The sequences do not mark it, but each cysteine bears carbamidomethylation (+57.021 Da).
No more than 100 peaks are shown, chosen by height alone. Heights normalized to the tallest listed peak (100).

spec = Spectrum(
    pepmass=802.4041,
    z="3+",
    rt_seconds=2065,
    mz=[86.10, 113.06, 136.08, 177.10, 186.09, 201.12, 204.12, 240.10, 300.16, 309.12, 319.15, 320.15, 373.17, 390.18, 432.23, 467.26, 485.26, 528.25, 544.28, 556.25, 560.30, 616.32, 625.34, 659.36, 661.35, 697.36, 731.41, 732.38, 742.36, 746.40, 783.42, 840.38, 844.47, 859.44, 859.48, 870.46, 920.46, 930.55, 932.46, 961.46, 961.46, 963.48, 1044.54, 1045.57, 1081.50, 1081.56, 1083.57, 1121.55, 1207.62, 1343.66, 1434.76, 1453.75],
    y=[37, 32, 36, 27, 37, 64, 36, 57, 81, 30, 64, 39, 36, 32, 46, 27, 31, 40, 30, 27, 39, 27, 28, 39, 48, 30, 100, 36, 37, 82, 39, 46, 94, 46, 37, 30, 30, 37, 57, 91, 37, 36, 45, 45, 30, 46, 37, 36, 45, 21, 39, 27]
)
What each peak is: 560.30 y5, 659.36 y6 +V, 746.40 y7 +S, 859.48 y8 +L, 1207.62 y11 +YNA, 1434.76 y13 +NL, 186.09 b2 +NA, 373.17 y3-NH3, 240.10 b3-NH3, 840.38 b10-H2O, 1343.66 b14-H2O, 86.10 L/I immonium
Potential peptides: {"NAASLSADGALNLYNALSVAVNEK": "90%"}
Modifications: none | Calculated monoisotopic mass: 2404.2234 Da | Precursor mass error: -13.7 ppm | Matched intensity: 23% | Bond coverage: 7 of 23 | Neutral mass: 2404.190 Da

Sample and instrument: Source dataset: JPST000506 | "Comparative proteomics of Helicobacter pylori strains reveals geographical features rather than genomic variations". Sample conditions: organism: Helicobacter pylori. Proteolysis was carried out with trypsin.